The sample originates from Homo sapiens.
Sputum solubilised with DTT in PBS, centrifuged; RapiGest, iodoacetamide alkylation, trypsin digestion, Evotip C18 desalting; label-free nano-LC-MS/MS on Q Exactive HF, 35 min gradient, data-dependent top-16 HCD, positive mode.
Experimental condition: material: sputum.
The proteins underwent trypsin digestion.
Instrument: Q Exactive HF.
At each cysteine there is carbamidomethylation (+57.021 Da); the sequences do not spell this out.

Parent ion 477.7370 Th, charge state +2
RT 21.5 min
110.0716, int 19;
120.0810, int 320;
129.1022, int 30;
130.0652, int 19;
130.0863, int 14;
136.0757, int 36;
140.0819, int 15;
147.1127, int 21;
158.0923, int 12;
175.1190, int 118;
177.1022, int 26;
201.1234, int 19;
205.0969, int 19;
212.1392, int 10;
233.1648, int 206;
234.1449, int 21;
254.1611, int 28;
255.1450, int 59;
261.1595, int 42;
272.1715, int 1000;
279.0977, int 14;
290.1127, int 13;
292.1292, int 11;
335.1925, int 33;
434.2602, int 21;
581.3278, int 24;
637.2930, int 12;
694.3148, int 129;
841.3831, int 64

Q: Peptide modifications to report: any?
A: No, nothing to report.

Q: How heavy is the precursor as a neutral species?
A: The neutral mass is 953.459 Da, from (m/z − 1.00728) × 2.

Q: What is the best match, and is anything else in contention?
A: IFGSYDPR 99%

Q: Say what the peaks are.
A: 120.0810 = imm(F), 136.0757 = imm(Y), 158.0923 = y1-NH3, 175.1190 = y1, 177.1022 = int. FG-CO, 205.0969 = int. FG, 233.1648 = a2, 254.1611 = y2-H2O, 255.1450 = y2-NH3, 261.1595 = b2, 272.1715 = y2, 279.0977 = int. YD, 292.1292 = int. FGS, 637.2930 = y5, 694.3148 = y6, 841.3831 = y7

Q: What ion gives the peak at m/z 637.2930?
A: The ion y5 accounts for m/z 637.2930: the last 5 residues (SYDPR), charge 1+.

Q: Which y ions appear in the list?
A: y1, y2, y5, y6 and y7.